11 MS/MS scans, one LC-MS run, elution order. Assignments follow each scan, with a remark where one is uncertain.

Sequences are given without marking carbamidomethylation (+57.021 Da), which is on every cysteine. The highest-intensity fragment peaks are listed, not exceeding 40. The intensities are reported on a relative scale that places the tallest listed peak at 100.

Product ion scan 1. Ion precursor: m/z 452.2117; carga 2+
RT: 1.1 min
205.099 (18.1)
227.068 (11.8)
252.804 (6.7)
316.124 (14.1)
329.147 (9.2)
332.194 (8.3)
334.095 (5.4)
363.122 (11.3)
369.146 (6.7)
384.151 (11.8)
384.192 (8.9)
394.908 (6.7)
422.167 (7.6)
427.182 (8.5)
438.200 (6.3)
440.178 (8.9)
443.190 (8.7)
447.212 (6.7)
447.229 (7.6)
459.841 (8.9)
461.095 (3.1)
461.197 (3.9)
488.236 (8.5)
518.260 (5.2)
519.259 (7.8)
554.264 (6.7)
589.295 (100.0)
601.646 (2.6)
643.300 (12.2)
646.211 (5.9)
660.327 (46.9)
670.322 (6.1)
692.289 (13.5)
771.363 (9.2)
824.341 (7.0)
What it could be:
#1 DQAAADANK (prob. 0.99)
Source protein: Lipoprotein (CCNA_03938, A0A0H3IXN5); Observed mass: 902.409 Da
Peak identities: 227.068 b2-NH3; 329.147 internal AAAD; 332.194 y3; 369.146 b4-NH3; 440.178 b5-NH3; 447.212 y4; 518.260 y5; 589.295 y6; 643.300 y7-NH3; 660.327 y7; 771.363 y8-NH3

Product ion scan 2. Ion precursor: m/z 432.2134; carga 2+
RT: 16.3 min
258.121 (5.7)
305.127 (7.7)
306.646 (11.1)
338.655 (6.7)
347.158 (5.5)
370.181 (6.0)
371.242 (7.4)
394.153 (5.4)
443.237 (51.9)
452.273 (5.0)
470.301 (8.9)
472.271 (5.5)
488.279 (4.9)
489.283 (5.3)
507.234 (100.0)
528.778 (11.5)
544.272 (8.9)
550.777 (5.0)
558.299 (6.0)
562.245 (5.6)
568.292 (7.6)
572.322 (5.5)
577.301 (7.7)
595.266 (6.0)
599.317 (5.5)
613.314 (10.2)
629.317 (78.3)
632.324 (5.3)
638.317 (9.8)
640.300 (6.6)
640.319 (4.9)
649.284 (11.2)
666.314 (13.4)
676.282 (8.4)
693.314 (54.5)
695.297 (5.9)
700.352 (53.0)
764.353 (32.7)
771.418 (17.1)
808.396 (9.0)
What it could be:
#1 VAWGQM[Oxidation]R (prob. 0.98)
Source protein: Multicopper oxidase PcoA (CCNA_01015, A0A0H3C598); Observed mass: 862.412 Da
Peak identities: 305.127 y2-NH3; 347.158 y5^2; 443.237 y4-CH4SO; 507.234 y4; 629.317 y5-CH4SO; 676.282 y5-NH3; 693.314 y5; 700.352 y6-CH4SO; 764.353 y6

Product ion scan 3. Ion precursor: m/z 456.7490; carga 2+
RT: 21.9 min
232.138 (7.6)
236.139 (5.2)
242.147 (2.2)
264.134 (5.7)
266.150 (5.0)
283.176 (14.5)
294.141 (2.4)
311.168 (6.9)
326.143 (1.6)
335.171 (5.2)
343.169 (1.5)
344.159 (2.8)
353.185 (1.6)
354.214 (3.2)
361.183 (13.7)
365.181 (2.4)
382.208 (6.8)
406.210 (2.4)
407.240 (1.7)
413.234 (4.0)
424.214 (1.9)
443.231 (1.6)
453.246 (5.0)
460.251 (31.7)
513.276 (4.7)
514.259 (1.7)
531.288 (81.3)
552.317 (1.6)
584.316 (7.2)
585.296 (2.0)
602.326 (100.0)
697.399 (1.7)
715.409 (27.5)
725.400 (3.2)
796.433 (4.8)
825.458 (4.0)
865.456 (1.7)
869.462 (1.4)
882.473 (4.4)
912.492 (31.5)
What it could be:
#1 NAPVNELR (prob. 0.50)
Observed mass: 911.483 Da
Peak identities: 266.150 y4^2; 354.214 a4; 365.181 b4-NH3; 382.208 b4; 513.276 y4-H2O; 514.259 y4-NH3; 531.288 y4; 912.492 precursor

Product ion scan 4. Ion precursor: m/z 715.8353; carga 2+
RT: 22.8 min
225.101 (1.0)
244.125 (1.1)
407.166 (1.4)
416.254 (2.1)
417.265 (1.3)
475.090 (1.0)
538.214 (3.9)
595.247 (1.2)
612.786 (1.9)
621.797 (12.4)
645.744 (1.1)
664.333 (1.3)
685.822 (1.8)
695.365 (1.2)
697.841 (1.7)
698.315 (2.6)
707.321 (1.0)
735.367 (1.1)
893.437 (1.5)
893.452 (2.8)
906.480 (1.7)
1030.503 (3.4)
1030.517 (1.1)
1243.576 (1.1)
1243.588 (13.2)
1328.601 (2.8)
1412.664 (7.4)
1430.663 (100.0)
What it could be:
#1 TSPDHGTGFDIAGR (prob. 0.90)
Source protein: 4-hydroxythreonine-4-phosphate dehydrogenase (pdxA, Q9A7N4); Observed mass: 1429.656 Da
Peak identities: 416.254 y4; 595.247 b6; 612.786 y12-H2O^2; 621.797 y12^2; 707.321 precursor-NH3^2; 735.367 y7; 893.452 y9; 1030.503 y10; 1430.663 precursor

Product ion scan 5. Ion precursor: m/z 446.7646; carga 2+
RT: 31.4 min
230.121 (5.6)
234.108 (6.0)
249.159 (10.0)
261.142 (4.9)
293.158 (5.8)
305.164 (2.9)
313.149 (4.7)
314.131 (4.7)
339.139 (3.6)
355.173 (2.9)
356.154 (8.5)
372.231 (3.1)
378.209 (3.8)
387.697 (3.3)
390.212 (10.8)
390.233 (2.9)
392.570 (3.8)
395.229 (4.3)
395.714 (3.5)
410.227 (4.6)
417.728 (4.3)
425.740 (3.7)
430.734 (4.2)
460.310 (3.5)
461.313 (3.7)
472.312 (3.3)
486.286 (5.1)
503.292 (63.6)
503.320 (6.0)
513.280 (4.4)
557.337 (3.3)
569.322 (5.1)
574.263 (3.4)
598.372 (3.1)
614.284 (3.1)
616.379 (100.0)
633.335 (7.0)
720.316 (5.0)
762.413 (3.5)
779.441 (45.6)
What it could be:
#1 IYLLTNR (prob. 0.95)
Source protein: MarR-family HTH transcriptional regulator / N-acyltransferase (CCNA_03989, A0A0H3J4B5); Observed mass: 891.515 Da
Peak identities: 249.159 a2; 372.231 b3-H2O; 390.212 y3; 390.233 b3; 503.292 y4; 503.320 b4; 598.372 y5-H2O; 616.379 y5; 762.413 y6-NH3; 779.441 y6

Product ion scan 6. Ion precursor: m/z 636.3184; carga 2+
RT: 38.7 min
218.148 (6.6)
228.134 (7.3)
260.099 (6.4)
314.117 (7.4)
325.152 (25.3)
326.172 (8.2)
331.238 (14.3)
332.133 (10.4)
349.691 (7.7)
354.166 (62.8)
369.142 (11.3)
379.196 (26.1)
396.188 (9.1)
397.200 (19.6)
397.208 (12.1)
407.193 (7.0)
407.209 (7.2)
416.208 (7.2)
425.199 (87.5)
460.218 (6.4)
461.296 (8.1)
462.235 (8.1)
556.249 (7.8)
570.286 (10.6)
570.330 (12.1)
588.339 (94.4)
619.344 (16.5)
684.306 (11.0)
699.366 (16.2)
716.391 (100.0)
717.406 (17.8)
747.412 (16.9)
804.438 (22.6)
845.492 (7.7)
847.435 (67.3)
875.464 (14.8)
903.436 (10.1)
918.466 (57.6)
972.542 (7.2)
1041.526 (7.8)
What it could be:
#1 [Gln->pyro-Glu]-QLEAMQEQIAK (prob. 0.99)
Source protein: Methyl-accepting chemotaxis protein (CCNA_00543, A0A0H3C4X3); Observed mass: 1270.622 Da
Peak identities: 218.148 y2; 326.172 a3; 331.238 y3; 349.691 y6-H2O^2; 354.166 b3; 397.208 a4; 407.193 b4-H2O; 425.199 b4; 556.249 b5; 570.330 y5-H2O; 588.339 y5; 684.306 b6; 699.366 y6-NH3; 716.391 y6; 847.435 y7; 918.466 y8

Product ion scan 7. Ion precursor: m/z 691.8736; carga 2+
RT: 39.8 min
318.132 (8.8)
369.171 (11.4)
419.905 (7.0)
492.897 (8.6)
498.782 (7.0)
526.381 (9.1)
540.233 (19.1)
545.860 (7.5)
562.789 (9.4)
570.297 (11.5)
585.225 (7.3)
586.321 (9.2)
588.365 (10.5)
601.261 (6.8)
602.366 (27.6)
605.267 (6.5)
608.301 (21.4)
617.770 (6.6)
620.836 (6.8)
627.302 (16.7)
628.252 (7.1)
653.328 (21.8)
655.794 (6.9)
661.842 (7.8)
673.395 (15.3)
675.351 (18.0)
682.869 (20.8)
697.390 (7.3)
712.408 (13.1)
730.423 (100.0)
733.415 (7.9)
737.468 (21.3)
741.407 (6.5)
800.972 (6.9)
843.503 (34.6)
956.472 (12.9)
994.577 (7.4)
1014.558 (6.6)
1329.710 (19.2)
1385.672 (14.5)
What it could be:
#1 [Gln->pyro-Glu]-QIGSGNIGATNVLR (prob. 0.90)
Source protein: Glycerol-3-phosphate acyltransferase (plsY, B8GZK4); Observed mass: 1381.733 Da
Peak identities: 369.171 b4; 498.782 y10-H2O^2; 540.233 b6; 602.366 y5; 653.328 b7; 673.395 y6; 682.869 precursor-H2O^2; 712.408 y7-H2O; 730.423 y7; 843.503 y8; 1014.558 y10

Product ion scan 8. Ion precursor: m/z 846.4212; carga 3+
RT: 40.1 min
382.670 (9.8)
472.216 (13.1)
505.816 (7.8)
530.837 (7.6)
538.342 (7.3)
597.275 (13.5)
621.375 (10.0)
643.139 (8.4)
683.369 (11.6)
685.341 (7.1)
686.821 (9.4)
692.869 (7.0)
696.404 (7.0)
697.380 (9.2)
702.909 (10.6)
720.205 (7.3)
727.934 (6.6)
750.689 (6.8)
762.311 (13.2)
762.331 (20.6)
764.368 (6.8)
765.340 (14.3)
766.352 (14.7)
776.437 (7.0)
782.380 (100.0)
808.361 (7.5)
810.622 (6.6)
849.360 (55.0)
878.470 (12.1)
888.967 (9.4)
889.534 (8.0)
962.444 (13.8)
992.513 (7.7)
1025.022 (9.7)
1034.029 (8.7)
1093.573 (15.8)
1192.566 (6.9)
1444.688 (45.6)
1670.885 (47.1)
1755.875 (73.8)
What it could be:
#1 AQSNAPNVPLTPGVQTISPM[Oxidation]PMDR (prob. 0.50)
#2 AQSNAPNVPLTPGVQTISPMPM[Oxidation]DR (prob. 0.40)
Source protein: Multicopper oxidase PcoA (CCNA_01015, A0A0H3C598); Observed mass: 2536.242 Da
Peak identities, assuming the first: 472.216 b5; 762.331 y6; 764.368 b8-H2O; 782.380 b8; 849.360 y7; 962.444 y8; 992.513 b10; 1025.022 y19-NH3^2; 1093.573 b11; 1444.688 y13; 1670.885 b17-H2O; 1755.875 y16

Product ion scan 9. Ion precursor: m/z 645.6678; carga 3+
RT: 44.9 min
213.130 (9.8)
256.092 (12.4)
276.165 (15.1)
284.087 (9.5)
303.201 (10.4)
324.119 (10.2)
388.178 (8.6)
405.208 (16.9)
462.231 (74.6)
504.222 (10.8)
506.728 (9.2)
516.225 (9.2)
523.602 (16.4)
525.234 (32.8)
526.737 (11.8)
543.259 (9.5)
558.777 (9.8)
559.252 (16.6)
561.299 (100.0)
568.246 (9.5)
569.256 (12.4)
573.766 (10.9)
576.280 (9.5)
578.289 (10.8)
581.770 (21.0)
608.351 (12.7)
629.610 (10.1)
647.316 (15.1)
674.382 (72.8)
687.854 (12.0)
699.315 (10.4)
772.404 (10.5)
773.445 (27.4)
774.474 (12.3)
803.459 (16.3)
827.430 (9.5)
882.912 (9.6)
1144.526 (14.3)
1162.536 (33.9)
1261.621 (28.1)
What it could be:
#1 TGFGNVAEGDTLVLVGETR (prob. 0.90)
Source protein: Phosphoribosylformylglycinamidine synthase subunit PurL (purL, Q9A5F0); Observed mass: 1933.982 Da
Peak identities: 276.165 y2; 388.178 y3-NH3; 405.208 y3; 462.231 y4; 559.252 b6-NH3; 561.299 y5; 576.280 b6; 647.316 b7; 674.382 y6; 773.445 y7; 1144.526 b12-H2O; 1162.536 b12; 1261.621 b13

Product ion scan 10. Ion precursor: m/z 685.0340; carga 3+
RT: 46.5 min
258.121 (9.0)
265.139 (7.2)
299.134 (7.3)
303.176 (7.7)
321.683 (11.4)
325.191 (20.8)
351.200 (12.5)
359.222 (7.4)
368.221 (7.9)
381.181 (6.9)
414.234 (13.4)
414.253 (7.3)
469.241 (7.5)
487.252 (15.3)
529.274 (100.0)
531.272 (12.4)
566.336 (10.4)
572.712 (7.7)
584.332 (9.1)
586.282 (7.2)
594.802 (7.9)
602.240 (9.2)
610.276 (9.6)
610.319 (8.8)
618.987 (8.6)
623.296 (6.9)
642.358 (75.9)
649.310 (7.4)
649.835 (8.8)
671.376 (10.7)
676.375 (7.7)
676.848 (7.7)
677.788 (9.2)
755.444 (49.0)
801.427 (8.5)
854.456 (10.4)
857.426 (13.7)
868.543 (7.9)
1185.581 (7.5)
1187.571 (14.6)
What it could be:
#1 ALSAAGLSEAEGQLLLPEGAR (prob. 0.90)
Source protein: Ubiquinone biosynthesis protein COQ9 (CCNA_03405, A0A0H3CD66); Observed mass: 2052.080 Da
Peak identities: 265.139 y5^2; 303.176 y3; 321.683 y6^2; 325.191 b4-H2O; 414.234 b5; 529.274 y5; 566.336 b7-H2O; 584.332 b7; 642.358 y6; 671.376 b8; 755.444 y7; 1185.581 b13

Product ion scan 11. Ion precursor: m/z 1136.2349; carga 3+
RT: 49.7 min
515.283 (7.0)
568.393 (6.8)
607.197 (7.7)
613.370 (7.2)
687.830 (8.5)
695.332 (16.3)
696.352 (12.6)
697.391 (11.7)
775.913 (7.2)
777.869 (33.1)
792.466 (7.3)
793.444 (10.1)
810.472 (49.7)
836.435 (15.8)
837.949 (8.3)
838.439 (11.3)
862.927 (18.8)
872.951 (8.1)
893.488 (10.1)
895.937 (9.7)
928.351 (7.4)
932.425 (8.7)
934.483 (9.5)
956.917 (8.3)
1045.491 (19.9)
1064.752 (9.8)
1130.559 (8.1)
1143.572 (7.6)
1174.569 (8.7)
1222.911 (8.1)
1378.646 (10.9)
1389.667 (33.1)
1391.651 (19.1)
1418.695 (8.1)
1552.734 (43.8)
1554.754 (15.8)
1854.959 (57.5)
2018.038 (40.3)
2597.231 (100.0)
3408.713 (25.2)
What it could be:
#1 VALLQDGIPLNDSGNYAIYPNQQM[Oxidation]DSELIAK (prob. 0.60)
Observed mass: 3405.683 Da
Peak identities: 695.332 y12^2; 697.391 b7; 792.466 b8-H2O; 793.444 b8-NH3; 810.472 b8; 1130.559 precursor-NH3^3; 1389.667 y12; 1552.734 y13; 1854.959 b18; 2018.038 b19; 2597.231 y23

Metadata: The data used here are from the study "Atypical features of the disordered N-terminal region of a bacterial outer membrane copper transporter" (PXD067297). Sample origin: Caulobacter vibrioides NA1000. Experimental condition: strain: NA1000; medium: PYE. Cleaved with trypsin. Data were collected on timsTOF Pro.